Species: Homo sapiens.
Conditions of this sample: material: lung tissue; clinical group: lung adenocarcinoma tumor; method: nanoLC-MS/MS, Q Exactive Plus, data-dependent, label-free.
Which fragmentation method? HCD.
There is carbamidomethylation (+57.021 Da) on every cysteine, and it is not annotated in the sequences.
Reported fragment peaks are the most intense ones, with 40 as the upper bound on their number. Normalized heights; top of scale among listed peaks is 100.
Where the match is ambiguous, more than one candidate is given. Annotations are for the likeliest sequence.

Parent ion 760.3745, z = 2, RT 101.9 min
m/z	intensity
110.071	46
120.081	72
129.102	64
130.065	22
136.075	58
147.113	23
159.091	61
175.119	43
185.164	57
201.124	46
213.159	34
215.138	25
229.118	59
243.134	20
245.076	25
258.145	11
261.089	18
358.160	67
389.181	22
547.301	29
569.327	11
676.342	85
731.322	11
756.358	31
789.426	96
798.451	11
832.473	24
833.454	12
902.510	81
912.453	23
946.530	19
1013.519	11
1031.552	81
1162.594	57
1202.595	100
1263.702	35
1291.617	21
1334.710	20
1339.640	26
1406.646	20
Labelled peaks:
  175.119 y1+
  201.124 a2+
  215.138 int. EL-CO
  229.118 b2+
  243.134 int. EL
  245.076 int. DE
  261.089 int. EM
  358.160 b3+
  547.301 y4+
  676.342 y5+
  731.322 b6+
  789.426 y6+
  902.510 y7+
  1031.552 y8+
  1162.594 y9+
Rank 1: LDEMELLEQLMR 99%
Mods: none; Precursor mass error: -5.1 ppm; Share of listed intensity explained: 47%; Protein: Leucine carboxyl methyltransferase 1 (LCMT1, Q9UIC8); Organism: Homo sapiens